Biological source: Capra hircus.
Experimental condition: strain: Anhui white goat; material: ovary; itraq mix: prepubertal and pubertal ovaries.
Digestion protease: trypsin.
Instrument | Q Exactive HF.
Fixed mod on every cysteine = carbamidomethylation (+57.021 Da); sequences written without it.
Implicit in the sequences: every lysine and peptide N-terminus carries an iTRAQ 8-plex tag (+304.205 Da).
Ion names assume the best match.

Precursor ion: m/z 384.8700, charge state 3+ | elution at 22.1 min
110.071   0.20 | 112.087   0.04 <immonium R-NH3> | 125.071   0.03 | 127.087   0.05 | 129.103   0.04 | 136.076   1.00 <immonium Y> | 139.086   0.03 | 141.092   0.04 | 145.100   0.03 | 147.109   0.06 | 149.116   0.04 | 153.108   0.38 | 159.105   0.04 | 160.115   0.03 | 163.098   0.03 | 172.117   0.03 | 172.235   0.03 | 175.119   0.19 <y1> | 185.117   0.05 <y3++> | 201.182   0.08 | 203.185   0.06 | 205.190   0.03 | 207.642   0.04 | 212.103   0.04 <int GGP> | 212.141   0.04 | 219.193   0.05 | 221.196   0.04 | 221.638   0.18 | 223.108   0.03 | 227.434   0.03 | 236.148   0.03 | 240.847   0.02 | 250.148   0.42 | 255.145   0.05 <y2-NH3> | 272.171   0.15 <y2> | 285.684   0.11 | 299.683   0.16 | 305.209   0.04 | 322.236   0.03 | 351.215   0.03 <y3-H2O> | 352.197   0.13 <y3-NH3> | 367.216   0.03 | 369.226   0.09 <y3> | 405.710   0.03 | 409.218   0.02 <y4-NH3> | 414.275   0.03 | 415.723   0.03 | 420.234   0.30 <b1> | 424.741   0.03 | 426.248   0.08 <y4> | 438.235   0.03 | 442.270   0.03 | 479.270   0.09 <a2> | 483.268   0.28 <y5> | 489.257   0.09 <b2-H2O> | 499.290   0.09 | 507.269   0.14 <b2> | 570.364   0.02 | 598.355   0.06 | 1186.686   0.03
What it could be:
#1 DSYGGPPR (0.99)
Calculated monoisotopic mass: 1151.5878 Da
Mass error: +0.3 ppm
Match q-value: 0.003
Protein match: RNA binding motif protein X-linked (RBMX, A0A452EHT0)
Protein's organism: Capra hircus
Observed mass: 1151.588 Da
Order not shown by the fragments: none